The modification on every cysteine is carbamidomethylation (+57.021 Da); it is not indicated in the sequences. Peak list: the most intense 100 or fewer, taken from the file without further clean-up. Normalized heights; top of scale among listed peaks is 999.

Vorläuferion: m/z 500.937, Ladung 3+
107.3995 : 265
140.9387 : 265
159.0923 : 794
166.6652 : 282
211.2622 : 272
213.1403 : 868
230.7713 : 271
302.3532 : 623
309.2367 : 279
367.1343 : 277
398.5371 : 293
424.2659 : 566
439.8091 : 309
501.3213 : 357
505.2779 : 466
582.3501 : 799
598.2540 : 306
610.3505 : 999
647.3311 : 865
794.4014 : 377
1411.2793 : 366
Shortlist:
- RPVAWPFGSNELK (probable)
Modified residues: none
Molecular formula: C70H105N19O18
Explained intensity: 44%
Bonds covered: 4 of 12
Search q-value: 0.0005
From protein: Phosphatidylinositol 4-kinase STT4 (STT4, P37297)
Position in protein: 1280-1292
Organism: Saccharomyces cerevisiae
Stretches of unproven order: R1-A4, G8-K13
Matched peaks: 159.0923: imm W, 424.2659: b4, 582.3501: a5, 610.3505: b5, 647.3311: y6, 794.4014: y7

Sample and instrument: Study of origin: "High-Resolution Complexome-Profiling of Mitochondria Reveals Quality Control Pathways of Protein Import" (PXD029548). Source species: Saccharomyces cerevisiae. Enzymatic digestion was performed using trypsin. Instrument | Orbitrap Exploris 480.